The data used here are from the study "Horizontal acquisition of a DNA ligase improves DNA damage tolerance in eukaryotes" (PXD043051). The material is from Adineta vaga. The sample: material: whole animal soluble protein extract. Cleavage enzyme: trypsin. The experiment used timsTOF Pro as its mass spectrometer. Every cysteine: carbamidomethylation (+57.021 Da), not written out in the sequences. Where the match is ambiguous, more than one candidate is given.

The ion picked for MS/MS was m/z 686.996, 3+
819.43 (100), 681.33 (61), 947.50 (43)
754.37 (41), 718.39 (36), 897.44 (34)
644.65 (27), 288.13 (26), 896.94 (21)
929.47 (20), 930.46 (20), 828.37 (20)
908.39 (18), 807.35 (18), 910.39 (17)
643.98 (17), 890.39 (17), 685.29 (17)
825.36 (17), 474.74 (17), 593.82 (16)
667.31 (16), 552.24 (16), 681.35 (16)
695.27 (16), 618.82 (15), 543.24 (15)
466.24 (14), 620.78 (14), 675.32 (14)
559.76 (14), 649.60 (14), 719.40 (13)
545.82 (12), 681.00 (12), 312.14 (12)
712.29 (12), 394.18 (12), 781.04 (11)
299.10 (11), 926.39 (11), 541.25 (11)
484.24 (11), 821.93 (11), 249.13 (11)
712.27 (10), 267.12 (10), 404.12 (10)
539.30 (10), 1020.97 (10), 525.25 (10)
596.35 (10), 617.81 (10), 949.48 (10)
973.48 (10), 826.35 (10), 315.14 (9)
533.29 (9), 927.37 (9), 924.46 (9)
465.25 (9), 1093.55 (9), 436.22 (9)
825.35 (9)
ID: EHGDLCLTWQTSVDNKR (prob. 0.99)
Modified residues: only the fixed ones; Monoisotopic mass: 2057.9589 Da; Explained intensity: 50%; Backbone bonds with an ion: 9 of 16; Observed mass: 2057.966 Da; Order not fixed by the main ion series: G3-L5, S12-R17
Fragment ions: y7 = 819.43, parent-NH3+++ = 681.33, y8 = 947.50, y12++ = 754.37, y6 = 718.39, y15++ isotope = 897.44, int. TW = 288.13, y15++ = 896.94, y8-H2O = 929.47, y8-NH3 = 930.46, b8-H2O = 908.39, b7-H2O = 807.35, y16+++ = 643.98, b5 = 552.24, b10++ = 620.78, parent-H2O+++ = 681.00, b8 = 926.39, b6 = 712.27, y10++ = 617.81, y8-H2O++ = 465.25, b7 = 825.35